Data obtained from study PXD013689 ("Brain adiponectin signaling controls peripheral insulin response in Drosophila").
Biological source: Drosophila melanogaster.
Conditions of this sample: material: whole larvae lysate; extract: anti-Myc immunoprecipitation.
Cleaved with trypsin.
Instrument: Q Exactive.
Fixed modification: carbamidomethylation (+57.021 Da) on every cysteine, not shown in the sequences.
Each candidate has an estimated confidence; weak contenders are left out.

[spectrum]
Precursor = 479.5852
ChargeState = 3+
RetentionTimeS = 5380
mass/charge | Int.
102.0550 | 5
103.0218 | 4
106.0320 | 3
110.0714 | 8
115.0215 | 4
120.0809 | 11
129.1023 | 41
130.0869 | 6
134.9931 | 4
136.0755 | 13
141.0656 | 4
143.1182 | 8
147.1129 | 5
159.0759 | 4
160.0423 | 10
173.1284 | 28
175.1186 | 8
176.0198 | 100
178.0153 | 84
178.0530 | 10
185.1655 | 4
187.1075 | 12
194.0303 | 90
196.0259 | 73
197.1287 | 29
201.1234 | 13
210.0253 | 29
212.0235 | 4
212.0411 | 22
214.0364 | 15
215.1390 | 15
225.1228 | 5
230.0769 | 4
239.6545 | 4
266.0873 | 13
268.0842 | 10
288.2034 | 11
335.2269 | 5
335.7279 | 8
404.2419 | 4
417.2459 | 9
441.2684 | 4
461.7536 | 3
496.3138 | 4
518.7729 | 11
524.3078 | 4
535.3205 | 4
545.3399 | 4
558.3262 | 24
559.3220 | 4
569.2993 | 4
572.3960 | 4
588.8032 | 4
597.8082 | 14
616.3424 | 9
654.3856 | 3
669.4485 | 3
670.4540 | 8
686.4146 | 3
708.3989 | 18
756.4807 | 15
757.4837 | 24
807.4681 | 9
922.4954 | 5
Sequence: ELGTNDVYKELR, confident
Modified residues: none
Chemical formula: C62H101N17O22
Monoisotopic mass: 1435.7307 Da
Explained intensity: 15%
Bonds covered: 10 of 11
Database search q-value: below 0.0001
Order not fixed by the main ion series: E1-L2
Fragment ions: 102.0550 is a1 | 136.0755 is Imm-Y | 175.1186 is y1 | 215.1390 is a2 | 225.1228 is b2-H2O | 288.2034 is y2 | 404.2419 is y6 2+ | 417.2459 is y3 | 461.7536 is y7 2+ | 518.7729 is y8 2+ | 545.3399 is y4 | 569.2993 is y9 2+ | 588.8032 is y10-H2O 2+ | 597.8082 is y10 2+ | 708.3989 is y5 | 807.4681 is y6 | 922.4954 is y7